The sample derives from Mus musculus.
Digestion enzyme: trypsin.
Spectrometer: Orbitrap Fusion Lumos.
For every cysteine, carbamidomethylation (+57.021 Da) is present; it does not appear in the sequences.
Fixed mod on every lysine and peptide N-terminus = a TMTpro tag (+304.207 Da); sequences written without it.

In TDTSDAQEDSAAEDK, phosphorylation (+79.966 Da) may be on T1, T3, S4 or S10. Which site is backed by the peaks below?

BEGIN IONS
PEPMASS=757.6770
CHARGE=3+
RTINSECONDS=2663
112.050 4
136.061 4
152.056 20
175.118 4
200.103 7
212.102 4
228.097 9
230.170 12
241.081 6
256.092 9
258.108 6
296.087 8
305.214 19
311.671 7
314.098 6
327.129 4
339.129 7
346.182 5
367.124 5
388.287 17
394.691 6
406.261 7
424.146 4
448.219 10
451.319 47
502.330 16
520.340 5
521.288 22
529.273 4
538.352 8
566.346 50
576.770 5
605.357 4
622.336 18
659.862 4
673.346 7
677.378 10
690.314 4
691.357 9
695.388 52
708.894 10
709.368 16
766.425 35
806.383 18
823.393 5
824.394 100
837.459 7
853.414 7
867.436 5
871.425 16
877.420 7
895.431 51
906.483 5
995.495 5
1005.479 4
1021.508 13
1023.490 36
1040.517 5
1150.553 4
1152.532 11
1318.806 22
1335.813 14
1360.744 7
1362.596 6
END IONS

There is a fit between b5+ at 824.394, b6+ at 895.431 and b7+ at 1023.490 and S10, and none between b5+ at 824.394, b6+ at 895.431 and b7+ at 1023.490 and S4. A fit to b5+ at 824.394, b6+ at 895.431 and b7+ at 1023.490 is obtained with S10 and not with T3. Take b5+ at 824.394, b6+ at 895.431 and b7+ at 1023.490: this evidence fits S10 and not T1. Site: S10. Peptide: TDTSDAQEDS(ph)AAEDK.

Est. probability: 99%
Assignments:
m/z 200.103: int(AQ)
m/z 258.108: int(QE)
m/z 305.214: intact tag
m/z 406.261: b1+
m/z 451.319: y1+
m/z 521.288: b2+
m/z 566.346: y2+
m/z 622.336: b3+
m/z 677.378: y3-H2O+
m/z 691.357: b4-H2O+
m/z 695.388: y3+
m/z 709.368: b4+
m/z 766.425: y4+
m/z 806.383: b5-H2O+
m/z 824.394: b5+
m/z 837.459: y5+
m/z 867.436: a6+
m/z 877.420: b6-H2O+
m/z 895.431: b6+
m/z 906.483: y6-H3PO4+
m/z 995.495: a7+
m/z 1005.479: b7-H2O+
m/z 1021.508: y7-H3PO4+
m/z 1023.490: b7+
m/z 1150.553: y8-H3PO4+
m/z 1152.532: b8+